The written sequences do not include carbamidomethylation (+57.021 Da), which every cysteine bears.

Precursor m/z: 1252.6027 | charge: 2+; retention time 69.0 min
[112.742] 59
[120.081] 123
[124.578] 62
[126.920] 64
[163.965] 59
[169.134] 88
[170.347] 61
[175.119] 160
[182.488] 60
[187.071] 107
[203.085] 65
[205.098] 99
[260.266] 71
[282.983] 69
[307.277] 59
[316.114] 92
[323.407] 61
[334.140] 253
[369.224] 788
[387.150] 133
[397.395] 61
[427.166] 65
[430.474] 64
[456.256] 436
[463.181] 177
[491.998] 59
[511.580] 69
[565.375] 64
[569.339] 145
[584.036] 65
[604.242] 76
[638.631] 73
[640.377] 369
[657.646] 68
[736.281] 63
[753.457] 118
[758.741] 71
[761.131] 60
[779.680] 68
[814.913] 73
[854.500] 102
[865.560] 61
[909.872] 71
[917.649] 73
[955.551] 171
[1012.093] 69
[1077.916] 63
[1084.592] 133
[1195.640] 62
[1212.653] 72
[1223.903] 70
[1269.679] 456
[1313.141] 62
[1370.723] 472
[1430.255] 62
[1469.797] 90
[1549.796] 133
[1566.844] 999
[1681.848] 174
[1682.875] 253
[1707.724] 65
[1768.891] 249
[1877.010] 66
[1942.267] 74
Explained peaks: 175.12 y1 | 369.22 y3 | 456.26 y4 | 569.34 y5 | 640.38 y6 | 753.46 y7 | 854.50 y8 | 955.55 y9 | 1084.59 y10 | 1212.65 y11 | 1269.68 y12 | 1370.72 y13 | 1469.80 y14 | 1566.84 y15 | 1681.85 y16 | 1768.89 y17 | 203.09 b2 | 1195.64 y11-17 | 1549.80 y15-17 | 187.07 int GE | 205.10 int FG | 316.11 int GEE | 334.14 int FGE | 387.15 int GEEA | 463.18 int FGEE | 120.08 Imm-F
Suggested sequence: AMFGEEASDPVTGQETTLALSPPR
Reliability: 99%
Theoretical neutral mass: 2503.1901 Da
Error: +0.3 ppm
Matched intensity: 70%
Neutral mass: 2503.191 Da

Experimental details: Taxon: Homo sapiens. The data were collected using HCD fragmentation.